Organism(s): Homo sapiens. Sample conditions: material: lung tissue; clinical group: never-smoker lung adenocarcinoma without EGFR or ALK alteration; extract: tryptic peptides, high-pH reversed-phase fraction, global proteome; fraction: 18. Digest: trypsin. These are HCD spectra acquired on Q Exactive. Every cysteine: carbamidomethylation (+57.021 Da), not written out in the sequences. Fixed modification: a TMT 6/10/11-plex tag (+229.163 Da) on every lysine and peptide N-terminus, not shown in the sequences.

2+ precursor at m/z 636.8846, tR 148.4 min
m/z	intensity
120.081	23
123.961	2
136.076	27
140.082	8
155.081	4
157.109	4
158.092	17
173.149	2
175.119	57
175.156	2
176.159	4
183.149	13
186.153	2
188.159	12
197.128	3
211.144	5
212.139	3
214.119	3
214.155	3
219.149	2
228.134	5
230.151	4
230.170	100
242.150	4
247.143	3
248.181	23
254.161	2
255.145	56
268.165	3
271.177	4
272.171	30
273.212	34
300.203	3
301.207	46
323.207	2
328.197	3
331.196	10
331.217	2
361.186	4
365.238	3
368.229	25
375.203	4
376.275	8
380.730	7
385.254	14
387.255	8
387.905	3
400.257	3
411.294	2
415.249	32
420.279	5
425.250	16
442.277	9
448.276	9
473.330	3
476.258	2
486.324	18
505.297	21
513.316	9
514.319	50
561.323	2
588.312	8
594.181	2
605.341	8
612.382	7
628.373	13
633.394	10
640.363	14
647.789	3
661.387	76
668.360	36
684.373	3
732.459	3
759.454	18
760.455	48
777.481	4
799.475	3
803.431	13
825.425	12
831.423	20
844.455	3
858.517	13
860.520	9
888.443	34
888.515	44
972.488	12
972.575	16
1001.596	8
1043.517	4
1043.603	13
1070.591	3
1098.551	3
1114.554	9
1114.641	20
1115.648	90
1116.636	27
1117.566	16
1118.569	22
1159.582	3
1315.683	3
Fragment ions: y1 at 175.119; y2 at 272.171; y3 at 385.254; y4 at 513.316; y5 at 612.382; y6 at 759.454; y7 at 858.517; b1 at 301.207; b2 at 415.249; b3 at 514.319; b4 at 661.387; b5 at 760.455; b6 at 888.515; b7 at 1001.596; y1-H2O at 157.109; y1-NH3 at 158.092; y2-H2O at 254.161; y2-NH3 at 255.145; y3-NH3 at 368.229; a1 at 273.212; a2 at 387.255; a3 at 486.324; a4 at 633.394; a5 at 732.459; a6 at 860.520; prec-NH3²⁺ at 628.373; int. LP-CO at 183.149; int. LP at 211.144; int. NV at 214.119; int. QL-CO at 214.155; int. VF-CO at 219.149; int. VQ at 228.134; int. QL at 242.150; int. VF at 247.143; int. NVF at 361.186; int. FVQ at 375.203; imm. F at 120.081; intact tag at 230.170
Proposed sequence: ANVFVQLPR (99%)
Modifications: only the fixed ones
Calculated mass: 1271.7553 Da
Error: -0.5 ppm
Share of listed intensity explained: 57%
Protein's organism: Homo sapiens
Residues the ladder does not order: none
Probable co-eluting peptide: AFGYYGPLR, charge 2, m/z 636.85; its peaks: y4 at 442.277; b2 at 448.276; b3 at 505.297; y5 at 605.341; b4 at 668.360; y7 at 825.425; b5 at 831.423; b6 at 888.443; y8 at 972.488